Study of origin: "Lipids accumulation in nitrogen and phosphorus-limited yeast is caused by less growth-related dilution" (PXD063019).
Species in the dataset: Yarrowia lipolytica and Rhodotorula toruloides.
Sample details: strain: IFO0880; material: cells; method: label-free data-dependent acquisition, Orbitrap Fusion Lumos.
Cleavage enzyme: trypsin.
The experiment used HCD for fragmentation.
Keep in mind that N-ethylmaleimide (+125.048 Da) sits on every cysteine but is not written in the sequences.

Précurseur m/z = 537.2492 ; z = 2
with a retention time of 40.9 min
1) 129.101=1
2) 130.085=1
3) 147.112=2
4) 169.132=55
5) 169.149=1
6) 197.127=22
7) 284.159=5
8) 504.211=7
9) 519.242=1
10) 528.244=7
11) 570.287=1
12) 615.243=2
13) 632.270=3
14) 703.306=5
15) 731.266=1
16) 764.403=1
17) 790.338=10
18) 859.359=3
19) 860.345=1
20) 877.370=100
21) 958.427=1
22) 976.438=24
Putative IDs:
1. PVSSAQCEK: 0.99
Modified residues: only the fixed ones | Elemental formula: C44H72N12O17S | Theoretical neutral mass: 1072.4859 Da | Mass error: -1.9 ppm | Share of listed intensity explained: 98% | Bonds covered: 7 of 8 | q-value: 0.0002 | Observed mass: 1072.484 Da | Order not fixed by the main ion series: C7-E8
Fragment matches:
1) 129.101=1 (y1-H2O)
2) 130.085=1 (y1-NH3)
3) 147.112=2 (y1)
4) 169.132=55 (a2)
5) 169.149=1 (unassigned)
6) 197.127=22 (b2)
7) 284.159=5 (b3)
8) 504.211=7 (y3)
9) 519.242=1 (unassigned)
10) 528.244=7 (prec-H2O++)
11) 570.287=1 (b6)
12) 615.243=2 (y4-NH3)
13) 632.270=3 (y4)
14) 703.306=5 (y5)
15) 731.266=1 (unassigned)
16) 764.403=1 (unassigned)
17) 790.338=10 (y6)
18) 859.359=3 (y7-H2O)
19) 860.345=1 (y7-NH3)
20) 877.370=100 (y7)
21) 958.427=1 (y8-H2O)
22) 976.438=24 (y8)